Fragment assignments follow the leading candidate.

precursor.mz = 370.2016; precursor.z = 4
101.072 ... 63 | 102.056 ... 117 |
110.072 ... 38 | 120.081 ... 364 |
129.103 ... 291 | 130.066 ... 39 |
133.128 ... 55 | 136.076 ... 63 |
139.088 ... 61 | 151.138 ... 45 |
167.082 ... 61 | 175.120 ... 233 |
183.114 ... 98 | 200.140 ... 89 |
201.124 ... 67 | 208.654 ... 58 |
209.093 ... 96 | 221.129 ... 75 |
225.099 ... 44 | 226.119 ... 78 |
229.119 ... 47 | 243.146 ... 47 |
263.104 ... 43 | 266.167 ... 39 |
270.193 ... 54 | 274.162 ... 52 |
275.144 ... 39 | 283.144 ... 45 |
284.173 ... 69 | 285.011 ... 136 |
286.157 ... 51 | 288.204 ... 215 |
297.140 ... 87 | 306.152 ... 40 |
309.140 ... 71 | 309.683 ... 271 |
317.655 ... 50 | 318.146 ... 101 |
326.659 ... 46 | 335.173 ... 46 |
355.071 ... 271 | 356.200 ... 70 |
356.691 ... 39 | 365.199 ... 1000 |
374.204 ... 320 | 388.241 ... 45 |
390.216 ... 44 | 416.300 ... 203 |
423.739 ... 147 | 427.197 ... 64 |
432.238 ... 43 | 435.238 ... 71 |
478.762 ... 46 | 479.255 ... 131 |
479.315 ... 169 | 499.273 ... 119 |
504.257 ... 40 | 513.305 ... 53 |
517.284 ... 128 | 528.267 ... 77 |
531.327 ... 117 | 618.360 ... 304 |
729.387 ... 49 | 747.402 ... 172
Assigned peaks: y_1 175.120; y_2 288.204; y_3 416.300; y_3^2 208.654; y_4 531.327; y_4^2 266.167; y_5 618.360; y_5^2 309.683; y_6 747.402; y_6^2 374.204; y_7^2 423.739; b_2 243.146; b_3 390.216; b_4 504.257; y_2-18 270.193; y_3-17^2 200.140; y_6-18 729.387; y_6-18^2 365.199; y_8-18^2 478.762; y_8-17^2 479.255; b_2-17 226.119; internal-VE-28 201.124; internal-VE 229.119; imm. Q 101.072; imm. E 102.056; imm. F 120.081
Putative peptide: NKFNQVESDKLR
Match probability: 99%
Mods: none
Molecular formula: C63H104N20O21
Theoretical neutral mass: 1476.7685 Da
Share of listed intensity explained: 59%
Backbone bonds with an ion: 10 of 11
Protein: Polypeptide N-acetylgalactosaminyltransferase 2 (GALNT2, Q10471)
Species: Homo sapiens
Measured neutral mass: 1476.777 Da

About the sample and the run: The analysed material came from Homo sapiens. Recorded for this sample: extract: whole proteome; method: triplex SILAC (light/medium/heavy), basic reversed-phase fractionation, Q Exactive; silac mix: light DMSO, medium lenalidomide 1 uM, heavy lenalidomide 10 uM; fraction: 14. The peptides result from digestion with trypsin. Fragmentation was done with HCD.